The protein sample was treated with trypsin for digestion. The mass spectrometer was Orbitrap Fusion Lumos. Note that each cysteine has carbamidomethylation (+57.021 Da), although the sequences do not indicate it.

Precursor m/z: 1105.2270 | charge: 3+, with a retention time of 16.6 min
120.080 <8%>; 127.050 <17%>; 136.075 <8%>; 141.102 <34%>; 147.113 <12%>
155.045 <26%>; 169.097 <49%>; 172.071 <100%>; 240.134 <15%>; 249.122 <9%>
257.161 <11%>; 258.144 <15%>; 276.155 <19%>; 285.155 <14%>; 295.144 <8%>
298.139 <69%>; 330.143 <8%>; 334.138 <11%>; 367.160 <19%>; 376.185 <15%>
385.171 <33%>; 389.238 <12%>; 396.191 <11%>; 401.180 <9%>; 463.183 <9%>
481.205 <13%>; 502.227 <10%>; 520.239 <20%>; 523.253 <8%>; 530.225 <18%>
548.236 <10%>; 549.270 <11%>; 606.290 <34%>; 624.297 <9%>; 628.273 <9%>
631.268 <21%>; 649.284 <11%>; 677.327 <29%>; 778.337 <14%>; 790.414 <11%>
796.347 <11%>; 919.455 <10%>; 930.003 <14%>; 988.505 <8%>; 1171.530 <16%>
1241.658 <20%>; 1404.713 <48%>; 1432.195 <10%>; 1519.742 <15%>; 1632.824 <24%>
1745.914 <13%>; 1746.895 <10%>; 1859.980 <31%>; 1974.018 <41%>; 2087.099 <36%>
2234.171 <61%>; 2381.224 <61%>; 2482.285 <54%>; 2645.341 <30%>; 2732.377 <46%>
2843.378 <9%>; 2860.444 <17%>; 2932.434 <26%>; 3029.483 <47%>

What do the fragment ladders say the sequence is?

Since the precursor at m/z 1105.2270 has charge 3+, its neutral mass is 3312.659 Da.

y ions: C-terminus first, starting mass water plus a proton (19.018):
y1 147.113: +128.095 = K
y2 276.155: +129.042 = E
y3 389.238: +113.083 = L/I
y4 549.270: +160.032 = C(+57.02)
y5 606.290: +57.020 = G
y6 677.327: +71.037 = A
y7 790.414: +113.087 = L/I
y8 919.455: +129.041 = E
y(n) 1404.713: +485.258 = an unread stretch
y(n) 1519.742: +115.029 = D
y(n) 1632.824: +113.082 = L/I
y(n) 1745.914: +113.090 = L/I
y(n) 1974.018: +228.104 = tentatively D + L/I, or E + V, or M + P, or N + N, order unknown
y(n) 2087.099: +113.081 = L/I
y(n) 2234.171: +147.072 = F
y(n) 2381.224: +147.053 = F
y(n) 2482.285: +101.061 = T
y(n) 2645.341: +163.056 = Y
y(n) 2732.377: +87.036 = S
The last y ion falls 581.29 short of MH+, which corresponds to an unread stretch

Stepping through the b ions from the N-terminus, beginning from a proton (1.007):
b2 172.071: +171.064 = tentatively G + N, order unknown
b3 285.155: +113.084 = L/I

b 285.155 plus y 2732.377 differs from the neutral mass plus two protons by 297.14 = an unread stretch

Sequence with mass gaps: [171.064]L[297.14]SYTFFL[228.104]LLD[485.258]ELAGCLEK. Mass does not tell L from I, so L stands for either.

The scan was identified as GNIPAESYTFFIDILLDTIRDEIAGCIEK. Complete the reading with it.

The gap of 171.064 is GN, calculated 171.064.
The gap of 297.14 is PAE, calculated 297.132.
The gap of 228.104 is DI, calculated 228.111.
The gap of 485.258 is TIRD, calculated 485.260.
Its calculated mass is 3312.659 Da, and the precursor gives 3312.659.

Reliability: firm
Marked peaks: 147.113: y(1); 276.155: y(2); 389.238: y(3); 549.270: y(4); 606.290: y(5); 677.327: y(6); 790.414: y(7); 919.455: y(8); 1404.713: y(12); 1519.742: y(13); 1632.824: y(14); 1745.914: y(15); 930.003: y(16)(2+); 1974.018: y(17); 2087.099: y(18); 2234.171: y(19); 2381.224: y(20); 2482.285: y(21); 2645.341: y(22); 2732.377: y(23); 172.071: b(2); 285.155: b(3); 258.144: y(2)-H2O; 155.045: b(2)-NH3; 257.161: a(3); 141.102: int PA-CO; 169.097: int PA; 249.122: int TF; 295.144: int FF; 298.139: int PAE; 376.185: int FID; 385.171: int PAES; 396.191: int TFF; 401.180: int RDE; 523.253: int FFID; 548.236: int PAESY; 649.284: int PAESYT; 120.080: F immonium; 136.075: Y immonium